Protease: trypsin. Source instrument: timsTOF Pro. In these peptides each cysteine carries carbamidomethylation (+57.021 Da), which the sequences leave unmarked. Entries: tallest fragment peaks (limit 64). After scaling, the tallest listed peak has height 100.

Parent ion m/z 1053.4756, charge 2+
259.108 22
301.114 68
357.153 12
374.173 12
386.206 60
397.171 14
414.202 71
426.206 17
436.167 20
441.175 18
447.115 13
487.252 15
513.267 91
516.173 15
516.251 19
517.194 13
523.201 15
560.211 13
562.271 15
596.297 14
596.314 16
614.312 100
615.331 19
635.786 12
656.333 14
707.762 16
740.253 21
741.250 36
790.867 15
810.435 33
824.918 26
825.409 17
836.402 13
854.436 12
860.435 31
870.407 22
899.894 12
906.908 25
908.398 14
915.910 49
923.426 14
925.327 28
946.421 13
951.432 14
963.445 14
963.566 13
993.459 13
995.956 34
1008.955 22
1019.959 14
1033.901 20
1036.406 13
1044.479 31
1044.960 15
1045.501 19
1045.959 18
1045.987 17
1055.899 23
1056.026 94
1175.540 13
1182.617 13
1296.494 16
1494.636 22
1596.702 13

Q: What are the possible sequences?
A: DQGIVTPVKDQGQCGSCWA
Probability: 0.99

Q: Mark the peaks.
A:
ion	m/z
b3	301.114
a4	386.206
b4-NH3	397.171
b4	414.202
y3	436.167
b5	513.267
y4	523.201
b6-H2O	596.297
b6	614.312
y6	740.253
b8	810.435
b17-H2O++	906.908
b17++	915.910
y17-NH3++	923.426
y8	925.327
y18++	995.956
b18++	1008.955
parent-H2O++	1044.479
parent-NH3++	1044.960
y11	1296.494

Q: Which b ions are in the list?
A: b3, b4, b5, b6, b8, b17 and b18.

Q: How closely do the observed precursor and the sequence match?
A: Calc. m/z 1053.4726, error +2.9 ppm.

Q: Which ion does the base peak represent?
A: The peak at m/z 614.312 is assigned to b6, which represents the first 6 residues (DQGIVT), charge 1+.

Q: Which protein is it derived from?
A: Uncharacterized protein (EDS130_LOCUS7282, A0A813WA04, Adineta ricciae), residues 185 to 203 (not unique: other genes encoding it, 2).